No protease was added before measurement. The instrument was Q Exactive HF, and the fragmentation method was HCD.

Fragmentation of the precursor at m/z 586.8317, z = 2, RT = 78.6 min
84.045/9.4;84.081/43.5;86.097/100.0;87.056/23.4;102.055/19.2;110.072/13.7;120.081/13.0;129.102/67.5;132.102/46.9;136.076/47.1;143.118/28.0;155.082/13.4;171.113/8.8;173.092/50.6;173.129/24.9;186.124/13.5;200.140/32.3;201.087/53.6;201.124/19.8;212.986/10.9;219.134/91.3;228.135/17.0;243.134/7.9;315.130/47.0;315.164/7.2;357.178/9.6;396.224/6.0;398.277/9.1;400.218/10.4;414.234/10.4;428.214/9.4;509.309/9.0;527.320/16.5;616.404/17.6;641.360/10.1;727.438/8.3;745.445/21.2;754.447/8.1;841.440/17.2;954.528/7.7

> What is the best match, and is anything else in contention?
- AENLEGKVISL (0.99)

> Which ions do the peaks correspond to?
84.045: E-H2O immonium, 84.081: K-NH3 immonium, 86.097: L/I immonium, 87.056: N immonium, 102.055: E immonium, 132.102: y1, 173.092: a2, 186.124: int(GK), 200.140: int(NL-CO), 201.087: b2, 201.124: y2-H2O, 219.134: y2, 228.135: int(NL), 243.134: int(LE), 315.130: b3, 357.178: int(ENL), 398.277: int(GKVI), 400.218: a4, 414.234: int(EGKV), 428.214: b4, 616.404: y6, 727.438: y7-H2O, 745.445: y7, 841.440: b8, 954.528: b9